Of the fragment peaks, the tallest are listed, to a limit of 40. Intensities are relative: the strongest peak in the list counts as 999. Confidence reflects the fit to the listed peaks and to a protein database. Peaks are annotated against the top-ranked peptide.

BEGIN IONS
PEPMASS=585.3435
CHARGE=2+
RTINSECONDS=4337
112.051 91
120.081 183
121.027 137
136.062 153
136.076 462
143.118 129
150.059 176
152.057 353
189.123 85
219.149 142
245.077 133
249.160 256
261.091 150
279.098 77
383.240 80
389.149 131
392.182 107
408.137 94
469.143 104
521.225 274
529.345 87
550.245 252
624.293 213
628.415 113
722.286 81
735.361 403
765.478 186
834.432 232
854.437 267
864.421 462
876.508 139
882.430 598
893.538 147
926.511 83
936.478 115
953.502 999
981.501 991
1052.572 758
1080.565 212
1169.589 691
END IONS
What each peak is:
m/z 529.345: y4
m/z 628.415: y5 +V
m/z 765.478: y6 +H
m/z 383.240: y6^2
m/z 893.538: y7 +Q
m/z 876.508: y7-17
m/z 249.160: a2
m/z 136.076: imm Y
Rank 1: YLQHVQIRL
Certainty: 90%
Formula: C54H88N16O13; Precursor error: +0.7 ppm; Intensity explained: 14%; Bonds covered: 4 of 8; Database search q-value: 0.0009; Protein: Tubulin polyglutamylase TTLL5 (TTLL5, Q6EMB2); Location: 683-691; Neutral mass: 1168.672 Da; Order taken from the database: Y1-L2, Q6-L9
Another precursor seems to contribute: RMFDGKFVVA [z=2] - y2 189.123, b4 550.245, b6 735.361, b7 882.430, b8 981.501, b9 1080.565

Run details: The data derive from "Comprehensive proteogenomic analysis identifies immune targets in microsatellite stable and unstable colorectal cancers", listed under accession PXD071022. The sample derives from Homo sapiens. Recorded for this sample: material: primary tumor tissue (rectum); clinical group: rectum adenocarcinoma; extract: HLA class I peptides (W6/32 immunoprecipitation). Enzyme field: none; sample not digested. Instrument used: Orbitrap Ascend.